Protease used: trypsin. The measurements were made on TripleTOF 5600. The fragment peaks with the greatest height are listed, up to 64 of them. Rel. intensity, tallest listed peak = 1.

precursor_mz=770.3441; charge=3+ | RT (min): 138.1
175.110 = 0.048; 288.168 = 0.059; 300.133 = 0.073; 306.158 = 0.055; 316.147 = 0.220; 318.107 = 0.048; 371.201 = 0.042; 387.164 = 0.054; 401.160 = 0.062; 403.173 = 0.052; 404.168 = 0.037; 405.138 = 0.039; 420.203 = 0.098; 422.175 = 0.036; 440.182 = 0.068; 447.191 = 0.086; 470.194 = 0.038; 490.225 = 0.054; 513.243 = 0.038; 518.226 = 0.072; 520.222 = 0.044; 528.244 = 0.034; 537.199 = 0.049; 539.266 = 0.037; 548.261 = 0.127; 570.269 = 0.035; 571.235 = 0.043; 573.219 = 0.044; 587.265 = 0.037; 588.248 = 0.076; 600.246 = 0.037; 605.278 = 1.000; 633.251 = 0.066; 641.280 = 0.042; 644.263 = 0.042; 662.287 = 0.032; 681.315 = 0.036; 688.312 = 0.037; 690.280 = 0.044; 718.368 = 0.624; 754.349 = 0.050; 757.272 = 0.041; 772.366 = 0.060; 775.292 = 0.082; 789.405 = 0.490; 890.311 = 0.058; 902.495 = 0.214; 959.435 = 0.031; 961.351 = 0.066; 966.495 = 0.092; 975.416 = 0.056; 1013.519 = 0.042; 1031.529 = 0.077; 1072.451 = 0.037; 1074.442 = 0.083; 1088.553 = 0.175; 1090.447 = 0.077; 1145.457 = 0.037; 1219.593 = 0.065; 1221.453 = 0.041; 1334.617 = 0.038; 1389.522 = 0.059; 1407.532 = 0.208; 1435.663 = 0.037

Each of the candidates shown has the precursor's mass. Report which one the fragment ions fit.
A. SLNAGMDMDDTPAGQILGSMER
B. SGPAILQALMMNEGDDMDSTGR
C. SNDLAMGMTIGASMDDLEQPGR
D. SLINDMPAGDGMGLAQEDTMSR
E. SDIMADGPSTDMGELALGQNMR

SDIMADGPSTDMGELALGQNMR, choice E. The b and y ions that match come to 0 for A, 0 for B, 0 for C, 0 for D and 21 for E.

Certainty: confident
Ion assignments: internal-GQN (300.133), y2 (306.158), b3 (316.147), y3-NH3 (403.173), y3 (420.203), b4 (447.191), b5 (518.226), y4 (548.261), y5-NH3 (588.248), y5 (605.278), b6 (633.251), b7 (690.280), y6 (718.368), y7-NH3 (772.366), y7 (789.405), y8 (902.495), b10 (975.416), y9-H2O (1013.519), y9 (1031.529), y10 (1088.553), b11 (1090.447), y11 (1219.593), b12 (1221.453), y12 (1334.617), b14-H2O (1389.522), b14 (1407.532), y13 (1435.663)